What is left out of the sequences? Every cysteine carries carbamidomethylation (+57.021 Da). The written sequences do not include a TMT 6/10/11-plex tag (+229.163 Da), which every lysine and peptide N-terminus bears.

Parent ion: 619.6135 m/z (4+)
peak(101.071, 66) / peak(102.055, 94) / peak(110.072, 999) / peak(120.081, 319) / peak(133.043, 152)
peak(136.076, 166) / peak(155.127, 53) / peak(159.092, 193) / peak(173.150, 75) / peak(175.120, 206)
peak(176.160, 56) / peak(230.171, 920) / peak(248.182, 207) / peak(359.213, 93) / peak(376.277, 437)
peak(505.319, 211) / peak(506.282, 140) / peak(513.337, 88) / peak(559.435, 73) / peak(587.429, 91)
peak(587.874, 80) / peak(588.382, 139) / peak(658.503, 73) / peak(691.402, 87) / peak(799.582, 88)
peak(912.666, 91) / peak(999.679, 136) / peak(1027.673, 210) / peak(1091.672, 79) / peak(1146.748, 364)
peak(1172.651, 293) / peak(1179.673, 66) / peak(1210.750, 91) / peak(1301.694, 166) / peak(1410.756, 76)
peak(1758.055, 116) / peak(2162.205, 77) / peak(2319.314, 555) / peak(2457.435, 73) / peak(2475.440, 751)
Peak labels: 230.171: whole tag; 2475.440: p; 376.277: y1; 505.319: y2; 159.092: W immonium; 102.055: E immonium; 912.666: b4; 587.429: b1; 799.582: b3; 691.402: y3; 658.503: a2; 559.435: a1
Proposed peptide: KVIIWREENGTWEK
Estimated confidence: probable, 90%
Could also be: n/a
Modifications: only the fixed ones; Formula: C106[13C]12H186N25[15N]3O29; Precursor mass error: -0.2 ppm; Cleavages seen: 6 of 13; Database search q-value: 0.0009; Species: Homo sapiens; Neutral mass: 2474.425 Da

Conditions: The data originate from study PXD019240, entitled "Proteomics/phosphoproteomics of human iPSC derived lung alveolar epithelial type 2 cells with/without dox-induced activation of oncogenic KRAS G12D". The sample is from Homo sapiens. Conditions of this sample: strain: iPSC line with NKX2-1 GFP and SFTPC tdTomato reporters; material: iPSC-derived alveolar epithelial type 2 cells; genotype: doxycycline-inducible KRAS G12D in AAVS1; extract: whole proteome; tmt mix: doxycycline vs vehicle. Protein digestion was performed with trypsin. MS used: Q Exactive HF-X. Fragments with a clear isotope pattern were recalculated as singly charged ions.